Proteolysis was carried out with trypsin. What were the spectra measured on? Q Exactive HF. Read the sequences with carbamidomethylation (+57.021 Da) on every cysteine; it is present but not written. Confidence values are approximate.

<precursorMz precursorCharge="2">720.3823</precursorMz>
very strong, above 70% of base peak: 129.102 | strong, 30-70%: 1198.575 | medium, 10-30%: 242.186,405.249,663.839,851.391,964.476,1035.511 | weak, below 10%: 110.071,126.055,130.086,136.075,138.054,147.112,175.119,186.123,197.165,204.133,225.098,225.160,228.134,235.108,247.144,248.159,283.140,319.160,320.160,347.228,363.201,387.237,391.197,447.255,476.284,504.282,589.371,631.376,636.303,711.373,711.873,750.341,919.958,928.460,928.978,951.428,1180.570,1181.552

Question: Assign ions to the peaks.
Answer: {"y1 +K": 147.11, "y2 +T": 248.16, "y3 +V": 347.23, "y5 +CE": 636.30, "y6 +N": 750.34, "y7 +T": 851.39, "y9 +AL": 1035.51, "y10 +Y": 1198.58, "y11^2+ +K": 663.84, "b2 +LK": 242.19, "b3 +Y": 405.25, "b4 +A": 476.28, "b5 +L": 589.37, "y1-18": 129.10, "y1-17": 130.09, "y10-18": 1180.57, "y10-17": 1181.55, "b2-17": 225.16, "b3-18": 387.24, "parent-18^2+": 711.37, "parent-17^2+": 711.87, "int(YA)": 235.11, "int(KYA)": 363.20, "Imm-Y": 136.08}

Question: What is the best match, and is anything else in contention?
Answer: LKYALTNCEVTK
P(correct): 99%

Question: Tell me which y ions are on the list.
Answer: y1, y2, y3, y5, y6, y7, y9, y10 and y11.

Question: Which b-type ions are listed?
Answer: b2, b3, b4 and b5.

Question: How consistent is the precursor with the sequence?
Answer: Computed m/z 720.3818, giving +0.7 ppm error.